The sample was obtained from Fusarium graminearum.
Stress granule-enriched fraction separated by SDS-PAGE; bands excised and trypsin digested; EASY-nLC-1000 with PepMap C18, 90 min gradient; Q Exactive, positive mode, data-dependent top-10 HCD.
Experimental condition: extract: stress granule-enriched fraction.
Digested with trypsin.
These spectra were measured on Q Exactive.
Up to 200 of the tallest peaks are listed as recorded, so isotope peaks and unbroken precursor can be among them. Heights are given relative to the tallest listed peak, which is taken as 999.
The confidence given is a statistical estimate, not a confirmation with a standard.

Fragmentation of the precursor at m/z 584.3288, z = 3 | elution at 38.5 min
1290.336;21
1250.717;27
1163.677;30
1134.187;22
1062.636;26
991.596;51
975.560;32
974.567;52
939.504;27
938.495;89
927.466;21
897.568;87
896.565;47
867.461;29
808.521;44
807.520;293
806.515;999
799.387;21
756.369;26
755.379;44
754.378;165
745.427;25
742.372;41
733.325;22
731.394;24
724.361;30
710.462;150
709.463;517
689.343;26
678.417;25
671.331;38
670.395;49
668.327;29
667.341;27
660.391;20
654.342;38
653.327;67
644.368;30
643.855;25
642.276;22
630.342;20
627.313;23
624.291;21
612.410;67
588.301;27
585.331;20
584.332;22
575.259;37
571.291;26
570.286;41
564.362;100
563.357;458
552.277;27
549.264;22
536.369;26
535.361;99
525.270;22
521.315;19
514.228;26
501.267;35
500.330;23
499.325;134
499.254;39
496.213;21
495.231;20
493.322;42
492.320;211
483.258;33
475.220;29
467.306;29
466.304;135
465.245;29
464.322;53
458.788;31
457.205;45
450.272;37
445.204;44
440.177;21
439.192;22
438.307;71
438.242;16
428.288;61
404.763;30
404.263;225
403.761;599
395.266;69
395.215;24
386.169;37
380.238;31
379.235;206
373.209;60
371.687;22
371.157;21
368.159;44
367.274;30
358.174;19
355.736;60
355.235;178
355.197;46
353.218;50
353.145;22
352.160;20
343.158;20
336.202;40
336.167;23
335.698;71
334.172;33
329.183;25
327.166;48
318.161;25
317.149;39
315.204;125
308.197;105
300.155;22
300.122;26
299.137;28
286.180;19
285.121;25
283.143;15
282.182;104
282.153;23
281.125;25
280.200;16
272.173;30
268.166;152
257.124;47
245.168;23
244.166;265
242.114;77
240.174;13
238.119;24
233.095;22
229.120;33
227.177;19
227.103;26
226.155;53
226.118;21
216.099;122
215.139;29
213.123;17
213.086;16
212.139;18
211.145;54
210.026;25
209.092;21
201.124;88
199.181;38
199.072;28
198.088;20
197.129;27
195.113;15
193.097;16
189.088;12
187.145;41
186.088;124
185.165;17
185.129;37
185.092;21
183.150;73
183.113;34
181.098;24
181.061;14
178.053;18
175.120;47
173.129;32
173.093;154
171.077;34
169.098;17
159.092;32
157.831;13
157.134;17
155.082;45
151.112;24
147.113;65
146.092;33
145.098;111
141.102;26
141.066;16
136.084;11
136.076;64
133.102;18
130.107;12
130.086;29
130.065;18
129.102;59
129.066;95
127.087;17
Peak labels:
147.113,y1 +K
244.166,y2 +P
315.204,y3 +A
428.288,y4 +L
499.325,y5 +A
612.410,y6 +I
709.463,y7 +P
355.235,y7²⁺
806.515,y8 +P
403.761,y8²⁺
991.596,y10 +GQ
1062.636,y11 +A
1163.677,y12 +T
1250.717,y13 +S
173.093,b2 +AT
286.180,b3 +I
373.209,b4 +S
501.267,b5 +Q
588.301,b6 +S
689.343,b7 +T
129.102,y1-H2O
130.086,y1-NH3
226.155,y2-H2O
974.567,y10-NH3
155.082,b2-H2O
268.166,b3-H2O
355.197,b4-H2O
483.258,b5-H2O
570.286,b6-H2O
671.331,b7-H2O
742.372,b8-H2O
145.098,a2
584.332,parent³⁺
129.066,internal-AG
141.102,internal-AP-CO
157.134,internal-IA-CO
169.098,internal-AP
171.077,internal-ST-H2O
173.129,internal-IS-CO
183.113,internal-IS-H2O
183.150,internal-PI-CO
185.129,internal-IA
186.088,internal-GQ
187.145,internal-TI-CO
189.088,internal-ST
195.113,internal-PP
197.129,internal-TI-H2O
198.088,internal-SQ-H2O
201.124,internal-IS
211.145,internal-PI
215.139,internal-TI
216.099,internal-SQ
226.118,internal-QP
257.124,internal-AGQ
282.182,internal-PIA
283.143,internal-GQP
299.137,internal-QST-H2O
308.197,internal-PPI
317.149,internal-QST
329.183,internal-ISQ
353.218,internal-ALAP
358.174,internal-TAGQ
379.235,internal-PPIA
395.266,internal-PIAL
466.304,internal-PIALA
492.320,internal-PPIAL
563.357,internal-PPIALA
130.107,y1-H2O+i
245.168,y2+i
355.736,y7²⁺+i
380.238,internal-PPIA+i
404.263,y8²⁺+i
404.763,y8²⁺+2i
467.306,internal-PIALA+i
493.322,internal-PPIAL+i
500.330,y5+i
564.362,internal-PPIALA+i
571.291,b6-H2O+i
710.462,y7+i
807.520,y8+i
808.521,y8+2i
Peptide: ATISQSTAGQPPIALAPK (99%)
Modifications: none; Calculated monoisotopic mass: 1749.9625 Da; Precursor mass error: +1.2 ppm; Share of listed intensity explained: 70%; Bond coverage: 15 of 17; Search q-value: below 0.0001; Protein: BZIP domain-containing protein (FUG_LOCUS18572, A0A679PH60); Location: 99-116; Organism: Gibberella zeae